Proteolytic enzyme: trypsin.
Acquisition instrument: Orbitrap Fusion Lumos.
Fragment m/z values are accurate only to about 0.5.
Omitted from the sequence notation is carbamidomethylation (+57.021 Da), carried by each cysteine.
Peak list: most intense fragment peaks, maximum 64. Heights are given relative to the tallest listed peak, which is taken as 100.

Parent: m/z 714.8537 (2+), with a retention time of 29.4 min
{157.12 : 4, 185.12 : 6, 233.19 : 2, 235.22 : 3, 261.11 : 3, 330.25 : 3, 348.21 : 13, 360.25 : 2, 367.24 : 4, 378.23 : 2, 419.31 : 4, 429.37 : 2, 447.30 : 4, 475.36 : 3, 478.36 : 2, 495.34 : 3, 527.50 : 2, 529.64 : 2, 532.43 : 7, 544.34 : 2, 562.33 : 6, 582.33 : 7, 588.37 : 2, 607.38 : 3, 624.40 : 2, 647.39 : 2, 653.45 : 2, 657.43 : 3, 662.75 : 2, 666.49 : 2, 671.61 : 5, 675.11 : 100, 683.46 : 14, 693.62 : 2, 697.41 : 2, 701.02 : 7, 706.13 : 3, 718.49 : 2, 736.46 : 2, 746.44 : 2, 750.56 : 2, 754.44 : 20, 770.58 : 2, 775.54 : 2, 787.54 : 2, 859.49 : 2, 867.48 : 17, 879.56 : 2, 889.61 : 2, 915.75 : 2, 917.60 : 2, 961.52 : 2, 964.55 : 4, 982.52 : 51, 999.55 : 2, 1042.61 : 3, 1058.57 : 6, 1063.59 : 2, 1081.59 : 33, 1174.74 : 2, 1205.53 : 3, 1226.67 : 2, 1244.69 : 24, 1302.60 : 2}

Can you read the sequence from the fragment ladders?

Neutral precursor mass: 1427.693 Da, from m/z 714.8537 at charge 2+.

y series, C-terminal end first, starting from the mass of water plus a proton (19.018):
y 367.24: +348.22 = a gap, not read here
y 495.34: +128.10 = K/Q
y 582.33: +86.99 = S
y 683.46: +101.13 = T
y 754.44: +70.98 = A
y 867.48: +113.04 = L/I
y 982.52: +115.04 = D
y 1081.59: +99.07 = V
y 1244.69: +163.10 = Y
Taking the last y ion from MH+ leaves 184.01 = a mass that would fit A + L/I, or P + S

From a start of one proton (1.007), the b ions read from the N-terminal end:
b2 185.12: +184.11 = a mass that would fit A + L/I, or P + S
b3 348.21: +163.09 = Y
b4 447.30: +99.09 = V
b5 562.33: +115.03 = D
b7 746.44: +184.11 = a mass that would fit A + L/I, or P + S

Combined: <184.11>YVDLATS(K/Q)<348.22>. These steps give only the mass of each gap. L = Leu or Ile.

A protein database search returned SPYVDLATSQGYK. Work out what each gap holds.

184.11 = SP (calculated 184.085)
348.22 = GYK (calculated 348.180)
The whole peptide comes to 1427.693 Da, against 1427.693 measured.

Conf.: near certain
Peak labels:
157.12 → a2
185.12 → b2
330.25 → b3-H2O
348.21 → b3
367.24 → y3
419.31 → a4
447.30 → b4
495.34 → y4
562.33 → b5
582.33 → y5
647.39 → a6
657.43 → b6-H2O
671.61 → y12^2+
683.46 → y6
746.44 → b7
754.44 → y7
867.48 → y8
964.55 → y9-H2O
982.52 → y9
1063.59 → y10-H2O
1081.59 → y10
1226.67 → y11-H2O
1244.69 → y11